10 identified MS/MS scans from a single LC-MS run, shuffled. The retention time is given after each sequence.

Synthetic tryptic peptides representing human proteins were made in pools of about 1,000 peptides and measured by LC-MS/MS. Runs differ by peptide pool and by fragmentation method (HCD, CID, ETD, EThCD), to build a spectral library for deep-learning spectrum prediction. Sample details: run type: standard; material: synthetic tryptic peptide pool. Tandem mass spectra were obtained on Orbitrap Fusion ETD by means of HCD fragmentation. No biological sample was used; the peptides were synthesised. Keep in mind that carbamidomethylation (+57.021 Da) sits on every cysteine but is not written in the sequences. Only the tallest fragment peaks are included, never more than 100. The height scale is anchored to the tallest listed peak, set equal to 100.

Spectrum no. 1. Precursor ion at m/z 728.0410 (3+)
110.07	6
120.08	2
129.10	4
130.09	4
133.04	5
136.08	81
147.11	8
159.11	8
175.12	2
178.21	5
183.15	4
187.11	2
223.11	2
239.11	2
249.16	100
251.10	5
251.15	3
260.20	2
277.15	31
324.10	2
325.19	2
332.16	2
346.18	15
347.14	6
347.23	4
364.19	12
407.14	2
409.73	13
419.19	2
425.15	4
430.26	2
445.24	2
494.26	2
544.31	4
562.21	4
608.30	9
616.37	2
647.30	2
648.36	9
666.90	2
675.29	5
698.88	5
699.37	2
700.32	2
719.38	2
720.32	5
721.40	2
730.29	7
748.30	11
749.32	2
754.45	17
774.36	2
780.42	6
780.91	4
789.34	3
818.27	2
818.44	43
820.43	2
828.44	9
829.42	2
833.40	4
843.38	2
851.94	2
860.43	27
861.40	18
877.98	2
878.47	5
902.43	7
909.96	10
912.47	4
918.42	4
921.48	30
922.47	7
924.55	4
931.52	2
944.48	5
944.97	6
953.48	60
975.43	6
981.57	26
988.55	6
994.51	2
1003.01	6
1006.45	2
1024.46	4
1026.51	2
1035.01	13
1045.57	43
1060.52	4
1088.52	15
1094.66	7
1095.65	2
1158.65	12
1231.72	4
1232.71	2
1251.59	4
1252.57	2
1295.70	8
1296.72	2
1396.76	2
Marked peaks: 147.11: y1, 260.20: y2, 347.23: y3, 494.26: y4, 608.30: y5, 721.40: y6, 818.44: y7, 409.73: y7(2+), 931.52: y8, 988.55: y9, 1045.57: y10, 1158.65: y11, 1295.70: y12, 648.36: y12(2+), 1396.76: y13, 698.88: y13(2+), 780.42: y14(2+), 860.43: y15(2+), 909.96: y16(2+), 953.48: y17(2+), 1035.01: y18(2+), 277.15: b2, 364.19: b3, 1024.46: b8, 1251.59: b11, 129.10: y1-H2O, 130.09: y1-NH3, 430.26: y4-CH4SO, 544.31: y5-CH4SO, 754.45: y7-CH4SO, 924.55: y9-CH4SO, 981.57: y10-CH4SO, 1094.66: y11-CH4SO, 1231.72: y12-CH4SO, 616.37: y12-CH4SO(2+), 828.44: y15-CH4SO(2+), 877.98: y16-CH4SO(2+), 921.48: y17-CH4SO(2+), 944.48: y17-H2O(2+), 944.97: y17-NH3(2+), 1003.01: y18-CH4SO(2+), 1026.51: y18-NH3(2+), 346.18: b3-H2O, 445.24: b4-H2O, 1006.45: b8-H2O, 249.16: a2, 159.11: int(SV-CO), 187.11: int(SV), 223.11: int(YS-CO), 239.11: int(TH), 251.10: int(YS), 251.15: int(HI), 324.10: int(CY), 325.19: int(PLN), 347.14: int(SVC), 407.14: int(CYT-H2O), 425.15: int(CYT), 562.21: int(CYTH), 110.07: immonium H, 133.04: immonium C(cam), 136.08: immonium Y, 1095.65: y11-CH4SO iso1, 1232.71: y12-CH4SO iso1, 1296.72: y12 iso1
Best match: LYSVCYTHIGGLPLNM(ox)SIK
Confidence: very strong
Retention time: 40.1 min

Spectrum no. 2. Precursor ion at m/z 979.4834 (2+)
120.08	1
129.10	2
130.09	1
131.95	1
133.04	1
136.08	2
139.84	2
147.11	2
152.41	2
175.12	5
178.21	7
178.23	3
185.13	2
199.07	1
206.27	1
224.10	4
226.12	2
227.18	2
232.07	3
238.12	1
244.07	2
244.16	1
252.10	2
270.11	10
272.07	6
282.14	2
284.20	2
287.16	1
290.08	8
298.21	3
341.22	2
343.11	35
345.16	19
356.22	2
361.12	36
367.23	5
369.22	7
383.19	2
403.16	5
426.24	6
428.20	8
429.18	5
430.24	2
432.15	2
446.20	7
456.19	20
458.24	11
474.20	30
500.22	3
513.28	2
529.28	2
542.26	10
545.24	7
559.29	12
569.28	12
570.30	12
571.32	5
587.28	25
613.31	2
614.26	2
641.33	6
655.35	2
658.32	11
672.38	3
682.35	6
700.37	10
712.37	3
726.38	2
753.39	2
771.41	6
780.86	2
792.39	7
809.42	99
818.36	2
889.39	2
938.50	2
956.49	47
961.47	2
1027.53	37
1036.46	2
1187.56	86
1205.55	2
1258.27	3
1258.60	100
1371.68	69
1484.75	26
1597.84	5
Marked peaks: 175.12: y1, 369.22: y3, 426.24: y4, 513.28: y5, 570.30: y6, 641.33: y7, 712.37: y8, 809.42: y9, 956.49: y10, 1027.53: y11, 1187.56: y12, 1258.60: y13, 1371.68: y14, 1484.75: y15, 1597.84: y16, 290.08: b2, 361.12: b3, 474.20: b4, 587.28: b5, 700.37: b6, 771.41: b7, 792.39: y9-NH3, 272.07: b2-H2O, 343.11: b3-H2O, 456.19: b4-H2O, 569.28: b5-H2O, 682.35: b6-H2O, 753.39: b7-H2O, 446.20: a4, 559.29: a5, 672.38: a6, 185.13: int(AL), 227.18: int(LL), 232.07: int(CA), 298.21: int(ALL), 345.16: int(CAL), 458.24: int(CALL), 120.08: immonium F, 133.04: immonium C(cam)
Best match: ECALLLACAFPAAGSGPPR
Confidence: very strong
Retention time: 46.3 min

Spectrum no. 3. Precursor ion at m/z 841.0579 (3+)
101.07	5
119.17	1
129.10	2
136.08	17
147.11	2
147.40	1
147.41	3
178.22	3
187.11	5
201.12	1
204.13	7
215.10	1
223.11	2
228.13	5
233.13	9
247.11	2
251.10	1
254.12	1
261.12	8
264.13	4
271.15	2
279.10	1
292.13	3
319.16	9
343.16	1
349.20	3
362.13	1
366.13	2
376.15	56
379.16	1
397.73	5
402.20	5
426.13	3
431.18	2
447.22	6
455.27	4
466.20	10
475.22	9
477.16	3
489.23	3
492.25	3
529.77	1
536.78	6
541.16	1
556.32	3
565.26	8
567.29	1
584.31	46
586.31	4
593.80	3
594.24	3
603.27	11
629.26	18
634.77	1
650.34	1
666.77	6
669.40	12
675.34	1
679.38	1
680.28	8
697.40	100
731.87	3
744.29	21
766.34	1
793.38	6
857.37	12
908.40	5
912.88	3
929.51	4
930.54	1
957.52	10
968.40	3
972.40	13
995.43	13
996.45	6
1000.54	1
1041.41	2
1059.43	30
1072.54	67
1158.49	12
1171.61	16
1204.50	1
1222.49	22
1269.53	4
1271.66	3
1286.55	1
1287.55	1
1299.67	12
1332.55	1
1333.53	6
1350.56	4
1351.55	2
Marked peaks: 147.11: y1, 204.13: y2, 319.16: y3, 466.20: y4, 629.26: y5, 744.29: y6, 857.37: y7, 972.40: y8, 1059.43: y9, 1222.49: y10, 1350.56: y11, 912.88: y15(2+), 271.15: b2, 455.27: b4, 584.31: b5, 697.40: b6, 349.20: b6(2+), 397.73: b7(2+), 957.52: b8, 1072.54: b9, 536.78: b9(2+), 1171.61: b10, 586.31: b10(2+), 1299.67: b11, 650.34: b11(2+), 731.87: b12(2+), 129.10: y1-H2O, 187.11: y2-NH3, 402.20: y4-CH4SO, 565.26: y5-CH4SO, 680.28: y6-CH4SO, 793.38: y7-CH4SO, 908.40: y8-CH4SO, 995.43: y9-CH4SO, 1041.41: y9-H2O, 1158.49: y10-CH4SO, 1204.50: y10-H2O, 1286.55: y11-CH4SO, 1332.55: y11-H2O, 1333.53: y11-NH3, 666.77: y11-H2O(2+), 254.12: b2-NH3, 567.29: b5-NH3, 679.38: b6-H2O, 556.32: a5, 669.40: a6, 929.51: a8, 1271.66: a11, 215.10: int(DV), 223.11: int(YS-CO), 228.13: int(VQ), 233.13: int(PY-CO), 251.10: int(YS), 261.12: int(PY), 264.13: int(QY-CO), 279.10: int(YD), 292.13: int(QY), 343.16: int(DVQ), 366.13: int(YSD), 376.15: int(PYD), 379.16: int(QYS), 426.13: int(DYM(ox)), 431.18: int(SDID), 475.22: int(PYDV), 489.23: int(IPYD), 541.16: int(DYM(ox)D), 603.27: int(PYDVQ), 766.34: int(PYDVQY), 101.07: immonium Q, 996.45: y9-CH4SO iso1, 1287.55: y11-CH4SO iso1, 1351.55: y11 iso1
Best match: NRLAEIPYDVQYSDIDYM(ox)DGK
Confidence: very strong
Retention time: 37.5 min

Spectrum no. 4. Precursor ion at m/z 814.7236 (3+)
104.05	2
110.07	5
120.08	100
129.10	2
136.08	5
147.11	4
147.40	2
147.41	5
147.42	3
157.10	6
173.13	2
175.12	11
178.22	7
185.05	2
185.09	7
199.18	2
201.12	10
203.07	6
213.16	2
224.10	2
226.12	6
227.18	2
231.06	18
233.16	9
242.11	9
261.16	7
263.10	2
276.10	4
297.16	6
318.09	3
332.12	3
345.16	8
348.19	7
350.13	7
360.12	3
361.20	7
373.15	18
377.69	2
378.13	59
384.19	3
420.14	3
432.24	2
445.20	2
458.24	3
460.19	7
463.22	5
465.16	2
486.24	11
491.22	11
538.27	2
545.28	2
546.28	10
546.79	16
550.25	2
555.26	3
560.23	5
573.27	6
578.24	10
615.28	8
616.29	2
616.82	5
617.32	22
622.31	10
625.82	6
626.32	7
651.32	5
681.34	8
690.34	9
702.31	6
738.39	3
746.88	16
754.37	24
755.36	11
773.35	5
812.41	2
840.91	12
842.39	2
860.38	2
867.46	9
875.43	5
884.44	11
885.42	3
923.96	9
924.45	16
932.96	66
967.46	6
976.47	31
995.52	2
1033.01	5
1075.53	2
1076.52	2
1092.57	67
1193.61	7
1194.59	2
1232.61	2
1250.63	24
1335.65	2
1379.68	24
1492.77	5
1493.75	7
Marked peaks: 175.12: y1, 361.20: y2, 432.24: y3, 546.28: y4, 617.32: y5, 754.37: y6, 377.69: y6(2+), 867.46: y7, 995.52: y8, 1092.57: y9, 546.79: y9(2+), 1193.61: y10, 1250.63: y11, 625.82: y11(2+), 1379.68: y12, 690.34: y12(2+), 1492.77: y13, 746.88: y13(2+), 812.41: y14(2+), 840.91: y15(2+), 884.44: y16(2+), 932.96: y17(2+), 976.47: y18(2+), 1033.01: y19(2+), 231.06: b2, 378.13: b3, 491.22: b4, 578.24: b5, 1075.53: y9-NH3, 538.27: y9-NH3(2+), 1232.61: y11-H2O, 616.82: y11-H2O(2+), 681.34: y12-H2O(2+), 738.39: y13-NH3(2+), 875.43: y16-H2O(2+), 923.96: y17-H2O(2+), 924.45: y17-NH3(2+), 967.46: y18-H2O(2+), 360.12: b3-H2O, 560.23: b5-H2O, 203.07: a2, 350.13: a3, 463.22: a4, 550.25: a5, 157.10: int(SP-CO), 173.13: int(LS-CO), 185.09: int(SP), 201.12: int(LS), 224.10: int(PSG-H2O), 226.12: int(PQ), 233.16: int(FL-CO), 242.11: int(PSG), 261.16: int(FL), 263.10: int(DF), 276.10: int(SGM), 348.19: int(FLS), 373.15: int(PSGM), 384.19: int(GTPQ), 486.24: int(PSGMI), 615.28: int(PSGMIE), 104.05: immonium M, 110.07: immonium H, 120.08: immonium F, 616.29: int(PSGMIE) iso1, 626.32: y11(2+) iso1, 1493.75: y13 iso1
Best match: DDFLSPSGMIEGTPQLHANAWR
Confidence: very strong
Retention time: 44.7 min

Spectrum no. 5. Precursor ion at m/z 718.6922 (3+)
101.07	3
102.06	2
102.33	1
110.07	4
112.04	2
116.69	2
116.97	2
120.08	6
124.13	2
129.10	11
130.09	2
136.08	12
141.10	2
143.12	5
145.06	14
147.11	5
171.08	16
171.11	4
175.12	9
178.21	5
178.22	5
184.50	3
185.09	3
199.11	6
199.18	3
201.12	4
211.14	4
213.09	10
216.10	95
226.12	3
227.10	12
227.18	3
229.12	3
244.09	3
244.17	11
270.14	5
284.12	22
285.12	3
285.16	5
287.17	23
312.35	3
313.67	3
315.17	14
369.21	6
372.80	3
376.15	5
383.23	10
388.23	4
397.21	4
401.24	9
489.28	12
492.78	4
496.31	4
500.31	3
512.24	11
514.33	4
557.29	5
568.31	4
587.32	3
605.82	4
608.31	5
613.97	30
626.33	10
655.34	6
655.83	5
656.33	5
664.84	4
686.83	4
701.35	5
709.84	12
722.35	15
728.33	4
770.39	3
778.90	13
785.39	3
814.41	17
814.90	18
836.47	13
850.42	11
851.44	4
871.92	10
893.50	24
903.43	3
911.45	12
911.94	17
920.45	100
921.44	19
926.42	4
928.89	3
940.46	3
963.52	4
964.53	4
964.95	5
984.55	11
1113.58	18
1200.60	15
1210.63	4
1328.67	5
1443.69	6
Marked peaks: 175.12: y1, 388.23: y4, 489.28: y5, 626.33: y6, 313.67: y6(2+), 836.47: y8, 893.50: y9, 1113.58: y11, 557.29: y11(2+), 1200.60: y12, 1328.67: y13, 664.84: y13(2+), 1443.69: y14, 722.35: y14(2+), 778.90: y15(2+), 814.41: y16(2+), 871.92: y17(2+), 920.45: y18(2+), 145.06: b2, 216.10: b3, 315.17: b4, 655.83: y13-H2O(2+), 656.33: y13-NH3(2+), 770.39: y15-NH3(2+), 911.45: y18-H2O(2+), 911.94: y18-NH3(2+), 287.17: a4, 143.12: int(AV-CO), 171.11: int(AV), 185.09: int(PD-CO), 201.12: int(LD-CO), 211.14: int(PL), 213.09: int(PD), 229.12: int(LD), 244.09: int(DQ), 284.12: int(PDA), 397.21: int(PDAL), 512.24: int(PDALD), 101.07: immonium Q, 110.07: immonium H, 136.08: immonium Y, 285.12: int(PDA) iso1, 814.90: y16(2+) iso1
Best match: SGAVPDALDQSGYGPLHTAAAR
Confidence: very strong
Retention time: 33.6 min

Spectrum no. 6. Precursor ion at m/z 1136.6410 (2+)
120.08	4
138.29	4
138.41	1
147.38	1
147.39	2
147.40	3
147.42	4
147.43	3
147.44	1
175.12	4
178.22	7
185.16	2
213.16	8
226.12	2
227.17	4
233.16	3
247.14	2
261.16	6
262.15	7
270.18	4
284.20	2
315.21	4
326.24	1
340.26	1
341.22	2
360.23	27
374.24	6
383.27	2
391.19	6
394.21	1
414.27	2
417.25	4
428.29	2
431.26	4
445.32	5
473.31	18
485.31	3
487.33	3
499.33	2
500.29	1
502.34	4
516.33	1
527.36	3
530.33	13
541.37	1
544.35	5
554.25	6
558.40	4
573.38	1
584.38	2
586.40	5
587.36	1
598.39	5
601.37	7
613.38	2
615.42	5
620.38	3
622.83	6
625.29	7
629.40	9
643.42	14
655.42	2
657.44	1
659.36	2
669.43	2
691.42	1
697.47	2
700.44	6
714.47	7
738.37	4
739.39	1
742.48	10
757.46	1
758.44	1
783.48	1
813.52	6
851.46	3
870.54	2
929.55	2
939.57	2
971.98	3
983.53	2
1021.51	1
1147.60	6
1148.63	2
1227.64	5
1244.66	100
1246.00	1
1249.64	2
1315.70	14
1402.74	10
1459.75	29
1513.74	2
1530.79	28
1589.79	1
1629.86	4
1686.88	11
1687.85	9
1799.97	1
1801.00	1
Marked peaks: 175.12: y1, 262.15: y2, 391.19: y3, 554.25: y4, 625.29: y5, 738.37: y6, 851.46: y7, 1147.60: y10, 1244.66: y11, 622.83: y11(2+), 1315.70: y12, 1402.74: y13, 1459.75: y14, 1530.79: y15, 1629.86: y16, 1686.88: y17, 1799.97: y18, 213.16: b2, 360.23: b3, 473.31: b4, 586.40: b5, 643.42: b6, 742.48: b7, 813.52: b8, 870.54: b9, 1227.64: y11-NH3, 1513.74: y15-NH3, 939.57: b10-H2O, 185.16: a2, 445.32: a4, 558.40: a5, 615.42: a6, 227.17: int(LL), 233.16: int(FL-CO), 247.14: int(VF), 261.16: int(FL), 270.18: int(LGV), 284.20: int(LLG), 341.22: int(LGVA), 374.24: int(FLL), 383.27: int(LLGV), 394.21: int(PPAQ), 431.26: int(FLLG), 620.38: int(PPAQLL), 120.08: immonium F, 739.39: y6 iso1, 1801.00: y18 iso1
Best match: LVFLLGVAGSAPPAQLLAYESR
Confidence: very strong
Retention time: 57.7 min

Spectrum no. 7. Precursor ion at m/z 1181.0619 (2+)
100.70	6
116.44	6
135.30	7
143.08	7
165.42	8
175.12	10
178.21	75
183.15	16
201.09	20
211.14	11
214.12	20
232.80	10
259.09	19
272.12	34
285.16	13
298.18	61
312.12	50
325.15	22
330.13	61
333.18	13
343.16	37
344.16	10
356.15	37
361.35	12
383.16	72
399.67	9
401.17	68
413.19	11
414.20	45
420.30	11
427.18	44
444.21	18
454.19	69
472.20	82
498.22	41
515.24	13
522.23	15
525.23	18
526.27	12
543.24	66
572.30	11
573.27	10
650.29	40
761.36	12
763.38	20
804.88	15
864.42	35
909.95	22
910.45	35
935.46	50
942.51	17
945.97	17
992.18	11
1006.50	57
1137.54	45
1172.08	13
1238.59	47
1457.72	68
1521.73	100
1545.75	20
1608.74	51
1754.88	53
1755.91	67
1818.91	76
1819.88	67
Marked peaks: 175.12: y1, 522.23: y4, 650.29: y5, 763.38: y6, 864.42: y7, 935.46: y8, 1006.50: y9, 1137.54: y10, 1238.59: y11, 1521.73: y13, 761.36: y13(2+), 1608.74: y14, 804.88: y14(2+), 1818.91: y16, 909.95: y16(2+), 259.09: b2, 330.13: b3, 401.17: b4, 472.20: b5, 543.24: b6, 942.51: y9-CH4SO, 1457.72: y13-CH4SO, 1754.88: y16-CH4SO, 312.12: b3-H2O, 383.16: b4-H2O, 454.19: b5-H2O, 525.23: b6-H2O, 444.21: a5, 515.24: a6, 1172.08: precursor-H2O(2+), 143.08: int(AA), 183.15: int(PI-CO), 201.09: int(EA), 211.14: int(PI), 214.12: int(AAA), 272.12: int(EAA), 285.16: int(AAAA), 298.18: int(PIS), 343.16: int(EAAA), 344.16: int(EAAA) iso1, 910.45: y16(2+) iso1, 1755.91: y16-CH4SO iso1
Best match: EEAAAAPISPWTMAATIQAM(ox)ER
Confidence: very strong
Retention time: 49.5 min

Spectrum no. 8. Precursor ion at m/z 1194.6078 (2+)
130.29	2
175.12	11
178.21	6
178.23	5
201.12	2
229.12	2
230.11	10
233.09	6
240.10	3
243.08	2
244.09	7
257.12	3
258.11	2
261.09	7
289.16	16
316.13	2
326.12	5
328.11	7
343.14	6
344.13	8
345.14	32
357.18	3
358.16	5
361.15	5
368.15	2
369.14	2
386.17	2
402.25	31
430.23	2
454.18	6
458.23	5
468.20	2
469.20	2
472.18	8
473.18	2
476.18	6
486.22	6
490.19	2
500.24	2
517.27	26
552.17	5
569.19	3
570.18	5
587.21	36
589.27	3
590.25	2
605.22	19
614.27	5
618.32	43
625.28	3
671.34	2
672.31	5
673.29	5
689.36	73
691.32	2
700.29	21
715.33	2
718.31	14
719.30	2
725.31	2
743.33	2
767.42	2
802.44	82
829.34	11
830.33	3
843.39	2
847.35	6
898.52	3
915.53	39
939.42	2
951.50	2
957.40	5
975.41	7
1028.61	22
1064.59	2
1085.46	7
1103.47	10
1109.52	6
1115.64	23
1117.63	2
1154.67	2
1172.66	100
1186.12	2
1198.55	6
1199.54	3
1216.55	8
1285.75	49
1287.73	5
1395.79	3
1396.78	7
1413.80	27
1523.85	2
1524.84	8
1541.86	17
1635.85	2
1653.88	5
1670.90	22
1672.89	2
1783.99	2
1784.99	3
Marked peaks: 175.12: y1, 289.16: y2, 402.25: y3, 517.27: y4, 618.32: y5, 689.36: y6, 802.44: y7, 915.53: y8, 1028.61: y9, 1115.64: y10, 1172.66: y11, 1285.75: y12, 1413.80: y13, 1541.86: y14, 1670.90: y15, 1783.99: y16, 261.09: b2, 490.19: b4, 605.22: b5, 718.31: b6, 847.35: b7, 975.41: b8, 1103.47: b9, 1216.55: b10, 500.24: y4-NH3, 671.34: y6-H2O, 1395.79: y13-H2O, 1396.78: y13-NH3, 1523.85: y14-H2O, 1524.84: y14-NH3, 1653.88: y15-NH3, 243.08: b2-H2O, 344.13: b3-H2O, 472.18: b4-H2O, 587.21: b5-H2O, 700.29: b6-H2O, 829.34: b7-H2O, 957.40: b8-H2O, 1085.46: b9-H2O, 1198.55: b10-H2O, 233.09: a2, 201.12: int(SL), 229.12: int(DI), 230.11: int(TQ), 240.10: int(EQ-H2O), 244.09: int(QD), 257.12: int(QQ), 258.11: int(EQ), 343.14: int(MTQ-H2O), 345.14: int(TQD), 357.18: int(QDI), 358.16: int(DIE), 361.15: int(MTQ), 368.15: int(EQQ-H2O), 386.17: int(EQQ), 458.23: int(TQDI), 476.18: int(MTQD), 486.22: int(QDIE), 473.18: b4-H2O iso1, 719.30: b6 iso1, 830.33: b7-H2O iso1, 1199.54: b10-H2O iso1, 1784.99: y16 iso1
Best match: EMTQDIEQQLGSLILATDINR
Confidence: very strong
Retention time: 58.7 min

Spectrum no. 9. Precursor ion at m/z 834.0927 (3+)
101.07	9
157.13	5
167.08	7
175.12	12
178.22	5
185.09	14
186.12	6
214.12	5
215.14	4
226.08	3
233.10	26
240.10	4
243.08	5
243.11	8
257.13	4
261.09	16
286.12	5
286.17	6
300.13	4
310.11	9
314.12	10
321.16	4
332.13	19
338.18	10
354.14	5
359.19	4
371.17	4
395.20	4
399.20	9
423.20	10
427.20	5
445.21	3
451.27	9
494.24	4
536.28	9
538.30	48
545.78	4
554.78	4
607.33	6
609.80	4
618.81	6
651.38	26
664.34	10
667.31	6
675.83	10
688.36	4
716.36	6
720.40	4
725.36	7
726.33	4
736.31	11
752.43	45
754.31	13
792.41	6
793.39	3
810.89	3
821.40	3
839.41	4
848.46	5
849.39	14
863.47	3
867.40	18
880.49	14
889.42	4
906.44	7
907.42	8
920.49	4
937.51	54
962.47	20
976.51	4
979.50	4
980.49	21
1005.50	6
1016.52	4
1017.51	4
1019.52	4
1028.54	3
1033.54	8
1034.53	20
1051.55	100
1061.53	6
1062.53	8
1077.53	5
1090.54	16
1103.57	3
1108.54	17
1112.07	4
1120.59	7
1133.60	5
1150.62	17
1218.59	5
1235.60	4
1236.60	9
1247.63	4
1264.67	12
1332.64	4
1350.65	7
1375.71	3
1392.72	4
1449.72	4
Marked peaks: 175.12: y1, 338.18: y2, 451.27: y3, 538.30: y4, 651.38: y5, 752.43: y6, 880.49: y7, 937.51: y8, 1051.55: y9, 1150.62: y10, 1264.67: y11, 1392.72: y12, 1028.54: y18(2+), 1120.59: y20(2+), 261.09: b2, 332.13: b3, 445.21: b4, 754.31: b7, 867.40: b8, 980.49: b9, 1108.54: b10, 554.78: b10(2+), 1236.60: b11, 618.81: b11(2+), 1350.65: b12, 675.83: b12(2+), 1449.72: b13, 725.36: b13(2+), 810.89: b15(2+), 321.16: y2-NH3, 863.47: y7-NH3, 920.49: y8-NH3, 1033.54: y9-H2O, 1034.53: y9-NH3, 1133.60: y10-NH3, 1247.63: y11-NH3, 1375.71: y12-NH3, 688.36: y12-NH3(2+), 1019.52: y18-H2O(2+), 1112.07: y20-NH3(2+), 243.08: b2-H2O, 314.12: b3-H2O, 427.20: b4-H2O, 736.31: b7-H2O, 849.39: b8-H2O, 962.47: b9-H2O, 1090.54: b10-H2O, 1218.59: b11-H2O, 609.80: b11-H2O(2+), 1332.64: b12-H2O, 667.31: b12-NH3(2+), 716.36: b13-H2O(2+), 233.10: a2, 839.41: a8, 186.12: int(NV-CO), 214.12: int(NV), 215.14: int(TI), 243.11: int(QN), 257.13: int(QQ), 300.13: int(NGQ), 310.11: int(GDH), 371.17: int(QQN), 399.20: int(VNGQ), 423.20: int(IGDH), 101.07: immonium Q
Best match: EMAIGDHILQQNVNGQTISLYR
Confidence: very strong
Retention time: 40.2 min

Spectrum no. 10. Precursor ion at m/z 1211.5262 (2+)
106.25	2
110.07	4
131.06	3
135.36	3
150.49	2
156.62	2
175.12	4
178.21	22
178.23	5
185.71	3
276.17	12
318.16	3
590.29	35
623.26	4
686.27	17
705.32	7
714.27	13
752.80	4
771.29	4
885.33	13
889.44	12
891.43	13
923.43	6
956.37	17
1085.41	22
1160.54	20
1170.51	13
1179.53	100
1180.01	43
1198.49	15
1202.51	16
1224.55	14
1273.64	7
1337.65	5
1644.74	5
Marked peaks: 175.12: y1, 276.17: y2, 590.29: y5, 705.32: y6, 889.44: y8, 1224.55: y11, 1337.65: y12, 923.43: y17(2+), 714.27: b6, 771.29: b7, 885.33: b8, 956.37: b9, 1085.41: b10, 1198.49: b11, 1160.54: y11-CH4SO, 1273.64: y12-CH4SO, 891.43: y17-CH4SO(2+), 686.27: a6, 1170.51: a11, 1179.53: precursor-CH4SO(2+), 1202.51: precursor-H2O(2+), 110.07: immonium H, 1180.01: precursor-CH4SO(2+) iso1
Best match: (pyro)-QFTGCHGNAEISTM(ox)ALDANETR
Confidence: very strong
Retention time: 33.8 min